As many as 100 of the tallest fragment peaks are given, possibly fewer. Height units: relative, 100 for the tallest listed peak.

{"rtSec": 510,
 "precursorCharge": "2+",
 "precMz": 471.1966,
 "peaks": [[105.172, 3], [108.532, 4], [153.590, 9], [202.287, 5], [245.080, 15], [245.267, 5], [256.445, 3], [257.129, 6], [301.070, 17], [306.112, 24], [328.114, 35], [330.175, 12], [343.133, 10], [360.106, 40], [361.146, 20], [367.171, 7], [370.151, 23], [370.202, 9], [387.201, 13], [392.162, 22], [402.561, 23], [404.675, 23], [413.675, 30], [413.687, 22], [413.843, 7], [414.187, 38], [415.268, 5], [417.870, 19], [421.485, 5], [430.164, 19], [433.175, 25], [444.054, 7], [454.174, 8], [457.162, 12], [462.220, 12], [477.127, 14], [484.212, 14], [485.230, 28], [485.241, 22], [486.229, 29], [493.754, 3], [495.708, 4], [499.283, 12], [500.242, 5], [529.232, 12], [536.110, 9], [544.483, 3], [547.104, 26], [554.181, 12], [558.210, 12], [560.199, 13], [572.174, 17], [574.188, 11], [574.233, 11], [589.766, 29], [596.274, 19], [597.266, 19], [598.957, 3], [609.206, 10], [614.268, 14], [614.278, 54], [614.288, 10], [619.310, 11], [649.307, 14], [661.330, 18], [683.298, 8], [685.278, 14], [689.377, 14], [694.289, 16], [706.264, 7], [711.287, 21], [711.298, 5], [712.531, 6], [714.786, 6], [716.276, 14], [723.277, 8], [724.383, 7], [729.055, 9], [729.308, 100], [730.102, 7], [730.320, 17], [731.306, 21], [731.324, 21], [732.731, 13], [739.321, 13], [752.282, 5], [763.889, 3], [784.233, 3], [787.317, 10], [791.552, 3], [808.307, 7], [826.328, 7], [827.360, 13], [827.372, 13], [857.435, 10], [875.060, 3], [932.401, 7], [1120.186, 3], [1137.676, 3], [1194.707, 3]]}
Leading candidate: DPDEDLTH
P(correct): 99%
Modifications: none
Elemental formula: C38H56N10O18
Theoretical neutral mass: 940.3774 Da
Precursor mass error: +1.3 ppm
Share of listed intensity explained: 28%
Protein match: T-cell activation inhibitor, mitochondrial (TCAIM, Q66JZ4)
Protein positions: 176-183
Organism: Mus musculus
Order taken from the database: T7-H8
Peak labels: y2+ 257.129 | b3+ 328.114 | internal-DED 360.106 | y3+ 370.202 | y7-H2O++ 404.675 | y7++ 413.687 | b4+ 457.162 | y4+ 485.241 | b5-H2O+ 554.181 | b5+ 572.174 | y5-H2O+ 596.274 | y5+ 614.278 | b6+ 685.278 | y6-H2O+ 711.298 | y6+ 729.308

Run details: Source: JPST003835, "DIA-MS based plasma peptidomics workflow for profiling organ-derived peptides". The sample was taken from Mus musculus. Experimental condition: material: liver; extract: endogenous peptide extract. Measurement was carried out with no protease digestion. Instrument used: timsTOF HT.